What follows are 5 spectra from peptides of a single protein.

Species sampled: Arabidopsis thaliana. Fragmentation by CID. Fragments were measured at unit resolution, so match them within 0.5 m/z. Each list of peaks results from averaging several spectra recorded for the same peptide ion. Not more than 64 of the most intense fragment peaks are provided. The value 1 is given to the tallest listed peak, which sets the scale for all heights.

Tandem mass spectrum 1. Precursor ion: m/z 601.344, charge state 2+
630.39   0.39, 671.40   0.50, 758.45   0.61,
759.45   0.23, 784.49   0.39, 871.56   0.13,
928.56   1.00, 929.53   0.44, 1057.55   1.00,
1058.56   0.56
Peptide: (itraq4)-EGLQVLGWR
Probability correct: 99%
Also possible: n/a
Peak labels:
630.39 → y5
758.45 → y6 +Q
871.56 → y7 +L
928.56 → y8 +G
671.40 → b5
784.49 → b6 +L
759.45 → y6 isotope
929.53 → y8 isotope

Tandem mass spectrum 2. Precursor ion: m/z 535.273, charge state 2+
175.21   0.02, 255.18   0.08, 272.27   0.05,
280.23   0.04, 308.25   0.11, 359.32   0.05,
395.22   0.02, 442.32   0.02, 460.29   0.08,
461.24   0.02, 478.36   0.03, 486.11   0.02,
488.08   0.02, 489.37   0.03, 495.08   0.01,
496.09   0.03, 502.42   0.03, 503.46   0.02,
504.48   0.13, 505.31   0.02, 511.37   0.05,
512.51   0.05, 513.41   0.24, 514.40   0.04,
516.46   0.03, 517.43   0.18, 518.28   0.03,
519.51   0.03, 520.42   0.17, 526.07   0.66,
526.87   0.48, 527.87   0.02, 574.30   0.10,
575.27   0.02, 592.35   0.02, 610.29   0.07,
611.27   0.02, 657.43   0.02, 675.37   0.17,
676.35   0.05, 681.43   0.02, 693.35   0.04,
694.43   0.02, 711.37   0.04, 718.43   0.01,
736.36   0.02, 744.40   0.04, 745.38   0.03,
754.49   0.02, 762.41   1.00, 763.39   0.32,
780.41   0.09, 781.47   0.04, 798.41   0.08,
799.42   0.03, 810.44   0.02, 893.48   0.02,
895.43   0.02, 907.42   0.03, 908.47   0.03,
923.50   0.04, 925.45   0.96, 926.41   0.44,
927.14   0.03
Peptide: (itraq4)-YSTNTSPR
Probability correct: 99%
Also possible: n/a
Peak labels:
272.27 → y2 +PR
359.32 → y3 +S
460.29 → y4 +T
574.30 → y5 +N
675.37 → y6 +T
762.41 → y7 +S
308.25 → b1 +(itraq4)-Y
395.22 → b2 +S
610.29 → b4 +TN
711.37 → b5 +T
798.41 → b6 +S
895.43 → b7 +P
255.18 → y2-NH3
442.32 → y4-H2O
744.40 → y7-H2O
478.36 → b3-H2O
592.35 → b4-H2O
693.35 → b5-H2O
780.41 → b6-H2O
280.23 → a1
526.07 → precursor-H2O++
461.24 → y4 isotope
575.27 → y5 isotope
611.27 → b4 isotope
676.35 → y6 isotope
763.39 → y7 isotope
799.42 → b6 isotope

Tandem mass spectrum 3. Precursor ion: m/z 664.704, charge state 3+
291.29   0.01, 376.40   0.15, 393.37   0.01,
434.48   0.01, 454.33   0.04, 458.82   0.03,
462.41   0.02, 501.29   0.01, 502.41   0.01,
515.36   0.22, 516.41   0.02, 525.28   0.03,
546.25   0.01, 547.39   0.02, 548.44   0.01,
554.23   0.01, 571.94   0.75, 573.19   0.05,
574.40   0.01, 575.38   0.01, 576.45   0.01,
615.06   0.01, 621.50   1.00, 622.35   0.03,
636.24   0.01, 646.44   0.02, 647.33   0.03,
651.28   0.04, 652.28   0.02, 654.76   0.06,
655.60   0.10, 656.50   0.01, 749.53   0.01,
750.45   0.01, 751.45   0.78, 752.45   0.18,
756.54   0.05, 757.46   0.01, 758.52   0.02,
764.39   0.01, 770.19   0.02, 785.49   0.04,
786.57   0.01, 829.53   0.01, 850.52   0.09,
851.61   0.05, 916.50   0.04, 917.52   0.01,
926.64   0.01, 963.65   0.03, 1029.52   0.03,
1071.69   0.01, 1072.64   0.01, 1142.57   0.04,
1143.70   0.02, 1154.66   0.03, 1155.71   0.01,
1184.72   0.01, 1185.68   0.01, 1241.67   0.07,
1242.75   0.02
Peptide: (itraq4)-TPEEALMILVPEAYK(itraq4)
Probability correct: 99%
Also possible: n/a
Peak labels:
454.33 → y2 +YK(itraq4)
525.28 → y3 +A
751.45 → y5 +PE
376.40 → y5++
850.52 → y6 +V
963.65 → y7 +L
785.49 → b6
916.50 → b7 +M
458.82 → b7++
1029.52 → b8 +I
515.36 → b8++
1142.57 → b9 +L
571.94 → b9++
1241.67 → b10 +V
621.50 → b10++
770.19 → b13++ +PEA
752.45 → y5 isotope
786.57 → b6 isotope
917.52 → b7 isotope
1143.70 → b9 isotope
1242.75 → b10 isotope

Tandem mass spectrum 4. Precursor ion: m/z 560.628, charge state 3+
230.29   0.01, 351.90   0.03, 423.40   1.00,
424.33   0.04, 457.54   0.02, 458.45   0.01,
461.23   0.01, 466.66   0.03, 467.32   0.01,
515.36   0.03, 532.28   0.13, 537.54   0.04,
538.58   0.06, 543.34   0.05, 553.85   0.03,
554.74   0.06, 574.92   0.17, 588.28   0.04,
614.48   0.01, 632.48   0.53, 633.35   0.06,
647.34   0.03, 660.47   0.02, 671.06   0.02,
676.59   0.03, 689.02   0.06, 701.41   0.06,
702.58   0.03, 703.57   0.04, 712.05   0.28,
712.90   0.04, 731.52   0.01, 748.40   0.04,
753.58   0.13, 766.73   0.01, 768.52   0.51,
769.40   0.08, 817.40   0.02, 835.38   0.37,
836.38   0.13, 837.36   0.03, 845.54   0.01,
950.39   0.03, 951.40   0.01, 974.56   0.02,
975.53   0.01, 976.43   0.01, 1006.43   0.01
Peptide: (itraq4)-IAK(itraq4)EDSTDDIER
Probability correct: 99%
Also possible: n/a
Peak labels:
532.28 → y4
647.34 → y5 +D
748.40 → y6 +T
835.38 → y7 +S
950.39 → y8 +D
676.59 → y10++ +K(itraq4)E
712.05 → y11++ +A
423.40 → b5++
574.92 → b8++ +STD
632.48 → b9++ +D
689.02 → b10++ +I
753.58 → b11++ +E
515.36 → y4-NH3
554.74 → precursor-H2O+++
836.38 → y7 isotope
951.40 → y8 isotope

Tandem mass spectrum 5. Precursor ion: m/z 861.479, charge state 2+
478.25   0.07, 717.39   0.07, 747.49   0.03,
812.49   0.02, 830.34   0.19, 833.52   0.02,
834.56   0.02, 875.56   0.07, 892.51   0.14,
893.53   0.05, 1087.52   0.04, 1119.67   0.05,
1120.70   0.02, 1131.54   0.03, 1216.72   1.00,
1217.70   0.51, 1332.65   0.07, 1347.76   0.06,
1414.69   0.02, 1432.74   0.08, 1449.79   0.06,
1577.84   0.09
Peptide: (itraq4)-ETMPNIQQVFVK(itraq4)
Probability correct: 99%
Also possible: n/a
Peak labels:
892.51 → y6
1119.67 → y8 +NI
1216.72 → y9 +P
1347.76 → y10 +M
717.39 → b5
830.34 → b6 +I
1332.65 → b10
747.49 → y5-NH3
875.56 → y6-NH3
812.49 → b6-H2O
1414.69 → b11-NH3
478.25 → a3
893.53 → y6 isotope
1120.70 → y8 isotope
1217.70 → y9 isotope

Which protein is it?
Ferredoxin-dependent glutamate synthase 1, chloroplastic/mitochondrial (GLU1, Q9ZNZ7).